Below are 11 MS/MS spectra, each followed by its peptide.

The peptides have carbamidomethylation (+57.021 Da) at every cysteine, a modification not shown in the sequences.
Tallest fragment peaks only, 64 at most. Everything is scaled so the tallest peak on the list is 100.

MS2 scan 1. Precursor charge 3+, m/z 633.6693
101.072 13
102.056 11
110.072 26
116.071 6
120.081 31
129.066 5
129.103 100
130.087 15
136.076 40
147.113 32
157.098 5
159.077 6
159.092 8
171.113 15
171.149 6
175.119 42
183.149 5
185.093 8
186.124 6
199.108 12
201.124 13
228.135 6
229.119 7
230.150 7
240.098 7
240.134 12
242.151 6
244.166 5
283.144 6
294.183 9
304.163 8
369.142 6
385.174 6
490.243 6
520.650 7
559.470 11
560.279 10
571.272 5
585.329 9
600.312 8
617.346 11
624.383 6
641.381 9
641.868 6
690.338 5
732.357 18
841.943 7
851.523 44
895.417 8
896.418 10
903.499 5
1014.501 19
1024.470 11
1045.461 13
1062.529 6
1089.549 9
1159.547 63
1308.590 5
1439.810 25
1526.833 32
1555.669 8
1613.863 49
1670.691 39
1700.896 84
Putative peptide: TPSSSSATITDARPAAPLR
Probability: 90%
Calculated monoisotopic mass: 1897.9858 Da; Organism: Trypanosoma brucei
Labelled peaks:
mz,ion
1700.896,y17
1613.863,y16
851.523,y8
175.119,y1
1526.833,y15
1439.810,y14
171.113,a2
240.134,PAA internal
199.108,b2
841.943,y17-H2O^2
624.383,y6

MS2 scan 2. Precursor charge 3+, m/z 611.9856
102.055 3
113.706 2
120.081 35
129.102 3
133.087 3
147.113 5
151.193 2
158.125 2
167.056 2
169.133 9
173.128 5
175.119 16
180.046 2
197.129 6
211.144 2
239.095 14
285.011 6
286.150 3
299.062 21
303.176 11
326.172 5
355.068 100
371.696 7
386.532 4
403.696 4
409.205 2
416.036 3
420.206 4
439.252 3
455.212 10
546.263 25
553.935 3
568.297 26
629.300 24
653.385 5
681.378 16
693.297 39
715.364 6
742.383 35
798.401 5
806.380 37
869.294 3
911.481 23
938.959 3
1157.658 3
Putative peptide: IPVEELFTVLM(ox)NEQR
Probability: 99%
Calculated monoisotopic mass: 1832.9342 Da; Organism: Trypanosoma brucei
Labelled peaks:
mz,ion
693.297,y5
806.380,y6
742.383,y6-CH4SO
120.081,imm(F)
568.297,b5
546.263,y4
629.300,y5-CH4SO
911.481,b8-H2O
681.378,b6
175.119,y1
303.176,y2
455.212,PVEE internal
169.133,PV-CO internal
371.696,y6-CH4SO^2
715.364,PVEELF internal
197.129,PV internal
326.172,PVE internal
653.385,a6
403.696,y6^2
102.055,imm(E)
439.252,b4
286.150,y2-NH3
211.144,b2

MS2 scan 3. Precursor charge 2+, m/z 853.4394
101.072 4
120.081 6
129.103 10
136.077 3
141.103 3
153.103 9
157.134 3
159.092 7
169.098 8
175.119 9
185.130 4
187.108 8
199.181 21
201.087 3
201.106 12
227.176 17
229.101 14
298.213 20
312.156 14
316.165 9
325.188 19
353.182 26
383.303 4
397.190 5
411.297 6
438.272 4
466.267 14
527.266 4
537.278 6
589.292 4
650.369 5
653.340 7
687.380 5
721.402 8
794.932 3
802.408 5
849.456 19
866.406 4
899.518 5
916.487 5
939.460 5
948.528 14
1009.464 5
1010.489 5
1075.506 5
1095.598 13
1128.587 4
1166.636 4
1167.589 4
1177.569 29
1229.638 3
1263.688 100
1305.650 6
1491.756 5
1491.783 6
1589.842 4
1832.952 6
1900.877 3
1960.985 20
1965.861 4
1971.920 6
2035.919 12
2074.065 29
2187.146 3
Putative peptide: DVPMPAFVQALTFNR
Probability: 99%
Calculated monoisotopic mass: 1704.8658 Da; Organism: Trypanosoma brucei
Labelled peaks:
mz,ion
1263.688,y11
849.456,y7
312.156,b3
948.528,y8
1095.598,y9
175.119,y1
316.165,PAF internal
187.108,a2
721.402,y6
1491.783,y13
537.278,y4
120.081,imm(F)
650.369,y5
397.190,PMPA internal
101.072,imm(Q)
1166.636,y10

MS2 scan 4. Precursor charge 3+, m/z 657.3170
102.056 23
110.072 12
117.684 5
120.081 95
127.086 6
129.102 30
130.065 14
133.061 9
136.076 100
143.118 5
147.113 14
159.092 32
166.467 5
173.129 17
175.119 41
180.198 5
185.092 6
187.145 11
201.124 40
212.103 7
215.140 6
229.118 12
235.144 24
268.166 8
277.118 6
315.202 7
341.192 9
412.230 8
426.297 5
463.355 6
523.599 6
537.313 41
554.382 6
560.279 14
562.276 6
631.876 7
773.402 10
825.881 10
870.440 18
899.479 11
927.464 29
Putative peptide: VEDYFEFLGPDFVAHGK
Probability: 90%
Calculated monoisotopic mass: 1968.9258 Da; Organism: Trypanosoma brucei
Labelled peaks:
mz,ion
136.076,imm(Y)
120.081,imm(F)
201.124,a2
129.102,y1-H2O
927.464,y9
102.056,imm(E)
870.440,y8
147.113,y1
110.072,imm(H)
229.118,b2
773.402,y7
341.192,y3
268.166,LGP internal
412.230,y4
277.118,FE internal

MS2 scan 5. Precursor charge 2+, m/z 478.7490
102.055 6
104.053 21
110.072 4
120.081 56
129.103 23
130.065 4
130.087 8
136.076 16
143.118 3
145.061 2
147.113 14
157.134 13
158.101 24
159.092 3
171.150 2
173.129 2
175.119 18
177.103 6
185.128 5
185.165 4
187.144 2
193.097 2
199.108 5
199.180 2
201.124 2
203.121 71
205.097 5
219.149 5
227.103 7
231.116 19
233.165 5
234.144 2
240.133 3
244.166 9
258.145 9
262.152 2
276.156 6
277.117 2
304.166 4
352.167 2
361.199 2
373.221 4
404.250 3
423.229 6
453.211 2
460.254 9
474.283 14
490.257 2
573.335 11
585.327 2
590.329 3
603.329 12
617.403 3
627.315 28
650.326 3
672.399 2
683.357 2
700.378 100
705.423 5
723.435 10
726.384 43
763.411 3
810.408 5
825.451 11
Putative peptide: MVVFGFEK
Probability: 99%
Calculated monoisotopic mass: 955.4837 Da; Organism: Trypanosoma brucei
Labelled peaks:
mz,ion
203.121,a2
120.081,imm(F)
726.384,y6
627.315,y5
129.103,y1-H2O
104.053,imm(M)
231.116,b2
147.113,y1
825.451,y7
258.145,y2-H2O
130.087,y1-NH3
423.229,y3
102.055,imm(E)
177.103,FG-CO internal
276.156,y2
205.097,FG internal
304.166,VFG internal
277.117,FE internal
352.167,FGF internal

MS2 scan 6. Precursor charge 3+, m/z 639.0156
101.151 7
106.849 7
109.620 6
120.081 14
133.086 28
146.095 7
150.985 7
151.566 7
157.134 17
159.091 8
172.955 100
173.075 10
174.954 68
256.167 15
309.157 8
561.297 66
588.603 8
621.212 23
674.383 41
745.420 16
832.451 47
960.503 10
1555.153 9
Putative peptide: EAAMIALAALQSALGESLR
Probability: 90%
Calculated monoisotopic mass: 1914.0244 Da; Organism: Trypanosoma brucei
Labelled peaks:
mz,ion
561.297,y5
832.451,y8
674.383,y6
745.420,y7
256.167,ALA internal
960.503,y9

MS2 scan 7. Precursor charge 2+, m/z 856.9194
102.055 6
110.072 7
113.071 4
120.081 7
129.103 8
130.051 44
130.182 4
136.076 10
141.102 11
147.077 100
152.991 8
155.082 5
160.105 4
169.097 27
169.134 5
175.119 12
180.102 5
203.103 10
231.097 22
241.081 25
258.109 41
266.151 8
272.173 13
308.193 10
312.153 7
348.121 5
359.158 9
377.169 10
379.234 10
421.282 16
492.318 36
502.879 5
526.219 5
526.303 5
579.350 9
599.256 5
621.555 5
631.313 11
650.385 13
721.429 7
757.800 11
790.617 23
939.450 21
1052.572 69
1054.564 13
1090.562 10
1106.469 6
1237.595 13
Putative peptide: APPLISAANGDTEVTEQ
Probability: 99%
Calculated monoisotopic mass: 1711.8265 Da; Organism: Trypanosoma brucei
Labelled peaks:
mz,ion
147.077,y1
130.051,y1-NH3
258.109,y2-H2O
492.318,b5
169.097,b2
231.097,TE internal
421.282,PPLI internal
650.385,b7
1237.595,b13
141.102,a2
379.234,b4
1090.562,b12-H2O
203.103,TE-CO internal
377.169,y3
579.350,b6
359.158,y3-H2O
266.151,b3
721.429,b8
102.055,imm(E)

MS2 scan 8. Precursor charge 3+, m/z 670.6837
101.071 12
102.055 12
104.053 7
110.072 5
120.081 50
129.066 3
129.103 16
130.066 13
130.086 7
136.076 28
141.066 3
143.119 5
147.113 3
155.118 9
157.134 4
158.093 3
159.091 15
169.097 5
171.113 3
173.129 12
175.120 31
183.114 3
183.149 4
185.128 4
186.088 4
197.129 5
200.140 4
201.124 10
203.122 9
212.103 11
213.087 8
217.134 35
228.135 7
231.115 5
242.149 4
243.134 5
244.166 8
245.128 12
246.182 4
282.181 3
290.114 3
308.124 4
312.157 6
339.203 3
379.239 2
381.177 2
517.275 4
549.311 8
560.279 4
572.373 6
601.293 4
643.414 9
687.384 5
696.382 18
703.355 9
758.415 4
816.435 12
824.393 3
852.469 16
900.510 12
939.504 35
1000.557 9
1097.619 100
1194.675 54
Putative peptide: VMELSPDVSISGVFQFVR
Probability: 90%
Calculated monoisotopic mass: 2009.0292 Da; Organism: Trypanosoma brucei
Labelled peaks:
mz,ion
120.081,imm(F)
939.504,y8
175.120,y1
696.382,y5
852.469,y7
102.055,imm(E)
101.071,imm(Q)
203.122,a2
549.311,y4
104.053,imm(M)
312.157,PDV internal
231.115,b2
560.279,b5
158.093,y1-NH3

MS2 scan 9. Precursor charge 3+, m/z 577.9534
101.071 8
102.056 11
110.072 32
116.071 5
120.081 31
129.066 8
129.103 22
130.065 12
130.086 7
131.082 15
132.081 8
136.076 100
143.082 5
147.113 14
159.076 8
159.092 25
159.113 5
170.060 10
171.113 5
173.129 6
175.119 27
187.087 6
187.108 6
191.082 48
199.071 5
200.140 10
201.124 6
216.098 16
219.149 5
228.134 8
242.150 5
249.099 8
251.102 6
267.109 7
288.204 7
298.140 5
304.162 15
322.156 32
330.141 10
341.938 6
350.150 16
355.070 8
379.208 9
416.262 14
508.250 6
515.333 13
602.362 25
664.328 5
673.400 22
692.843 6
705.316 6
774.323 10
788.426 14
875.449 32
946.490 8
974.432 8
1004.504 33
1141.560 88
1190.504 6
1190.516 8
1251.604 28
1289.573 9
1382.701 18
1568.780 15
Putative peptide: YWLQHESDASVQLR
Probability: 99%
Calculated monoisotopic mass: 1730.8376 Da; Organism: Trypanosoma brucei
Labelled peaks:
mz,ion
136.076,imm(Y)
1141.560,y10
1004.504,y9
110.072,imm(H)
322.156,a2
1251.604,y11-H2O
175.119,y1
159.092,imm(W)
602.362,y5
673.400,y6
1382.701,y12
350.150,b2
1568.780,y13
131.082,AS-CO internal
416.262,y3
788.426,y7
515.333,y4
102.056,imm(E)
200.140,VQ-CO internal
379.208,LQH internal
159.076,AS internal
249.099,HE-H2O internal
228.134,VQ internal
101.071,imm(Q)
288.204,y2
267.109,HE internal
187.108,SV internal
508.250,LQHE internal
159.113,SV-CO internal
242.150,LQ internal

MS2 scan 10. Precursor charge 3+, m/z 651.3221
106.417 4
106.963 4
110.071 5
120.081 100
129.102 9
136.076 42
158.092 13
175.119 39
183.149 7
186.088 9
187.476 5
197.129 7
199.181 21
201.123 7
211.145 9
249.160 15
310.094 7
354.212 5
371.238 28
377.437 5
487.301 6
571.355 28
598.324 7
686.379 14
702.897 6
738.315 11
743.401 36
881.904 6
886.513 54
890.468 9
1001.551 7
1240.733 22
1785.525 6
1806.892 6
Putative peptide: YLDGMSAPLNFGDSIPVR
Probability: 90%
Calculated monoisotopic mass: 1950.9509 Da; Organism: Trypanosoma brucei
Labelled peaks:
mz,ion
120.081,imm(F)
136.076,imm(Y)
175.119,y1
743.401,y7
571.355,y5
371.238,y3
249.160,a2
686.379,y6
158.092,y1-NH3
738.315,b7
211.145,PL internal
890.468,y8
183.149,PL-CO internal
201.123,SI internal
197.129,PV internal
354.212,y3-NH3

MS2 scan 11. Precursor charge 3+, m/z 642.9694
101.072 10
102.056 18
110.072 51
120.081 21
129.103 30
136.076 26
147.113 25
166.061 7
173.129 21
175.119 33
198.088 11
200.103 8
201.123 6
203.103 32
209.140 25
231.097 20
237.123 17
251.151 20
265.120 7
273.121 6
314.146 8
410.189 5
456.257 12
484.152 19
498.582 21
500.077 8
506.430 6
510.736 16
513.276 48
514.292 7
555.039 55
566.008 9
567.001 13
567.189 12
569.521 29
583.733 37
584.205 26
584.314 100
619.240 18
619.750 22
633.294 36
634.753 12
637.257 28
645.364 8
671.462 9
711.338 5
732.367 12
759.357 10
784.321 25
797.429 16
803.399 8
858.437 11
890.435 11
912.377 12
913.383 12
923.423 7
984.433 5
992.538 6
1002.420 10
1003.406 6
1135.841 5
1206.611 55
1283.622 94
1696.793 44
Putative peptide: TEGDDREGAAQNVAGPPSR
Probability: 90%
Calculated monoisotopic mass: 1925.8827 Da; Organism: Trypanosoma brucei
Labelled peaks:
mz,ion
584.314,y6
513.276,y5
1696.793,y17
175.119,y1
203.103,a2
231.097,b2
102.056,imm(E)
797.429,y8
456.257,y4
1002.420,b10
101.072,imm(Q)
314.146,AQN internal
200.103,GAA internal

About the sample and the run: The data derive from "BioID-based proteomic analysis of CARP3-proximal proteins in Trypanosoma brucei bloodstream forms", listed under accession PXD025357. Sample organism: Trypanosoma brucei. Enzymatic digestion was performed using trypsin. MS used: Q Exactive. Processing: isotope clusters collapsed and converted to charge 1; other peaks left as measured.